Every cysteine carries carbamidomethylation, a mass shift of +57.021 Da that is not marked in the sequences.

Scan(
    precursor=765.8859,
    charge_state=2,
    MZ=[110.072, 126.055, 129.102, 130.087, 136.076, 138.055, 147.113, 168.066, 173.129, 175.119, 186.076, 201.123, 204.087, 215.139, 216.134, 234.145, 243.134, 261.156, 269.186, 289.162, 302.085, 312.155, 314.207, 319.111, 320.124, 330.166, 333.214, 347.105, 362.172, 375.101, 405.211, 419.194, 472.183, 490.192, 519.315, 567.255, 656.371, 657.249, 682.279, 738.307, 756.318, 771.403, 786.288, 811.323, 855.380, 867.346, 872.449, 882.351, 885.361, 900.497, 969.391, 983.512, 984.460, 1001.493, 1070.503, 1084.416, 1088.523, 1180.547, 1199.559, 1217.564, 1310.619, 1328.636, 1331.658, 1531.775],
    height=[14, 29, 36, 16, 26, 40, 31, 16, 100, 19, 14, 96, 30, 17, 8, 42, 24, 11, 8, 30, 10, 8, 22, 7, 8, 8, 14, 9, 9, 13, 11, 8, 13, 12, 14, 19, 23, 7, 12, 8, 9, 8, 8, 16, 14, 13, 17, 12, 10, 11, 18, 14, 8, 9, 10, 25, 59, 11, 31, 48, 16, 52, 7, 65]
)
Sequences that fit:
- SLIESETDHSVVSK	near certain
PTMs: none
Chemical formula: C64H107N17O26
Calculated monoisotopic mass: 1529.7573 Da
Precursor mass error: -0.0 ppm
Matched intensity: 51%
Neutral mass: 1529.757 Da
Residues the ladder does not order: S1-L2, S10-V11
Assigned peaks: y1 at 147.113, y2 at 234.145, y3 at 333.214, y5 at 519.315, y6 at 656.371, y7 at 771.403, y8 at 872.449, y9 at 1001.493, y10 at 1088.523, y11 at 1217.564, b2 at 201.123, b3 at 314.207, y1-H2O at 129.102, y1-NH3 at 130.087, y2-H2O at 216.134, y9-NH3 at 984.460, y10-H2O at 1070.503, y11-H2O at 1199.559, b11-H2O at 1180.547, a2 at 173.129, internal IE-CO at 215.139, internal IE at 243.134, internal IES-H2O at 312.155, internal IES at 330.166, immonium H at 110.072

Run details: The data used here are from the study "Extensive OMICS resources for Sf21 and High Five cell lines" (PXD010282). The study's record names Spodoptera frugiperda and Trichoplusia ni. Sample details: strain: Sf21; material: cells; extract: tryptic peptides, high pH reversed-phase prefractionated; method: MaxQuant Andromeda peak list, HCD FTMS. Protease for the digest: trypsin. Note that fragments of known charge are reported as if singly charged.